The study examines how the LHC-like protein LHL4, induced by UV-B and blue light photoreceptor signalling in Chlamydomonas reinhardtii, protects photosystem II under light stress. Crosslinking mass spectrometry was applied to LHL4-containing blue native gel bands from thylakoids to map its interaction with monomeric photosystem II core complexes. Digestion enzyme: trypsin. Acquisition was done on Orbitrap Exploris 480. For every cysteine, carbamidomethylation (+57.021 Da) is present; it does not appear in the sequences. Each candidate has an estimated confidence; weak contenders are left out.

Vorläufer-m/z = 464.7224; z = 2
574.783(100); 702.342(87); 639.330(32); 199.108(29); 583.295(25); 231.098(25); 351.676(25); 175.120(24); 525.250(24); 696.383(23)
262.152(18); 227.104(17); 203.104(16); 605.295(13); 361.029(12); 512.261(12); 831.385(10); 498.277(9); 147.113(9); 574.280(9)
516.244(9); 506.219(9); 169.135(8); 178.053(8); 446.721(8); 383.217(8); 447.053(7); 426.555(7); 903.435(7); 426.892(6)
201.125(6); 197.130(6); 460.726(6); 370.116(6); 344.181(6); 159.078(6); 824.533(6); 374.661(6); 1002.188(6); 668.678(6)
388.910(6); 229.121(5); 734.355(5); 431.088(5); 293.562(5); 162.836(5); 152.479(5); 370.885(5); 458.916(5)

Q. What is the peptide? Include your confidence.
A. PEPVEDSR, 0.99

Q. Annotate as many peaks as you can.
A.
702.342: y6+
199.108: a2+
351.676: y6++
175.120: y1+
262.152: y2+
227.104: b2+
605.295: y5+
831.385: y7+
506.219: y4+